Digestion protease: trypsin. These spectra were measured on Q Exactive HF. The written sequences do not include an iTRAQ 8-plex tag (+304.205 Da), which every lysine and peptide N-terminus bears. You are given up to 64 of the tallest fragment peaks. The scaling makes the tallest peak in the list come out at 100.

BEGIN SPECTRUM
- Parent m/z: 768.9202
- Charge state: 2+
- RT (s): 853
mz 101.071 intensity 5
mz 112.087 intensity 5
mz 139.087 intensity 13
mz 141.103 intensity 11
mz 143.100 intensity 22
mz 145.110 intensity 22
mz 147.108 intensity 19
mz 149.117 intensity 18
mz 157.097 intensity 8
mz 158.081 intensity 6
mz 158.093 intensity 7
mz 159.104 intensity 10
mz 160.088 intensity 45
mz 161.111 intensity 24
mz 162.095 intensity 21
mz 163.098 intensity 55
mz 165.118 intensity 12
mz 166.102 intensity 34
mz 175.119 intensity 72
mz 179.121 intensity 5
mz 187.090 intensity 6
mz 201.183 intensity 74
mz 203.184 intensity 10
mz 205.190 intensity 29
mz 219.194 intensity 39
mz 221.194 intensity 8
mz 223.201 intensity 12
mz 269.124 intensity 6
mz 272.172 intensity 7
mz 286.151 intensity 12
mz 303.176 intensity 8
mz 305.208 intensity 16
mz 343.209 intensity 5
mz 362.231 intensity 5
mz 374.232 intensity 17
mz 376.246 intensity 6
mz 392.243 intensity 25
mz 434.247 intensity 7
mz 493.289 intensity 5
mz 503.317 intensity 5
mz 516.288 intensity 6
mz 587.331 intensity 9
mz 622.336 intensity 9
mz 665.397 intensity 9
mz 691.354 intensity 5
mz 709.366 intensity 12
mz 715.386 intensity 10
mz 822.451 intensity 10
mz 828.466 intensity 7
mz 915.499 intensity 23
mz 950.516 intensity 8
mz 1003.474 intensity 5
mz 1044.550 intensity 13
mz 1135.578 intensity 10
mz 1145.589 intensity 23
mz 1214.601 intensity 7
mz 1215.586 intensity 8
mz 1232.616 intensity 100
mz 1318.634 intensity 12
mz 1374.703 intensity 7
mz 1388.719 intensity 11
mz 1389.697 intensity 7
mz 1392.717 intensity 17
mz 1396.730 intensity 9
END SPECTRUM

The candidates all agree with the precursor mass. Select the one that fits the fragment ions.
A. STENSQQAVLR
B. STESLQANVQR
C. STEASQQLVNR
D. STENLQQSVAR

B = STESLQANVQR.

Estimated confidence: 99%
Fragment matches: 175.119 -> y1; 303.176 -> y2; 516.288 -> y4; 587.331 -> y5; 715.386 -> y6; 828.466 -> y7; 915.499 -> y8; 1044.550 -> y9; 1145.589 -> y10; 392.243 -> b1; 493.289 -> b2; 622.336 -> b3; 709.366 -> b4; 822.451 -> b5; 950.516 -> b6; 1135.578 -> b8; 158.093 -> y1-NH3; 286.151 -> y2-NH3; 691.354 -> b4-H2O; 101.071 -> immonium Q; 112.087 -> immonium R-NH3